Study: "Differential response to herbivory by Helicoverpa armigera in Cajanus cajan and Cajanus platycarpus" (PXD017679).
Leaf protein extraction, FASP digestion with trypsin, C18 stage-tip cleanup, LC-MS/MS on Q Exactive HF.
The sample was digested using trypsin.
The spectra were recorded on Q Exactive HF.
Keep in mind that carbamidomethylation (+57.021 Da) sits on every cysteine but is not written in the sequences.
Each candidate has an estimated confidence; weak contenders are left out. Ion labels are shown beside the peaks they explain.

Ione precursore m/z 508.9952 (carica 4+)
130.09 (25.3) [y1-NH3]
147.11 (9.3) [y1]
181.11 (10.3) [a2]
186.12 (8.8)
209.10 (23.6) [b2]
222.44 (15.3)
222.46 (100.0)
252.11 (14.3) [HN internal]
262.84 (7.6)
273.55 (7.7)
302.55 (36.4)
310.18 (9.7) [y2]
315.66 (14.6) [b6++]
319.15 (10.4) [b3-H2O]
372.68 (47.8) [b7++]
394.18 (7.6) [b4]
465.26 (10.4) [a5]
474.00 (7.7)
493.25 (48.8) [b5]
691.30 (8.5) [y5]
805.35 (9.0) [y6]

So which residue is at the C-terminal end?
Lysine, symbol K.

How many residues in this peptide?
18 amino acid residues.

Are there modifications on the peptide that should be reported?
Nope.

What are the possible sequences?
HAQGVHNVAGEKNHDEYK
Certainty: 0.99
Could also be: none in contention

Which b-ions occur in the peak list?
b2, b4, b5, b6 and b7.

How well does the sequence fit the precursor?
The deviation from the calculated m/z of 508.9951 is +0.3 ppm.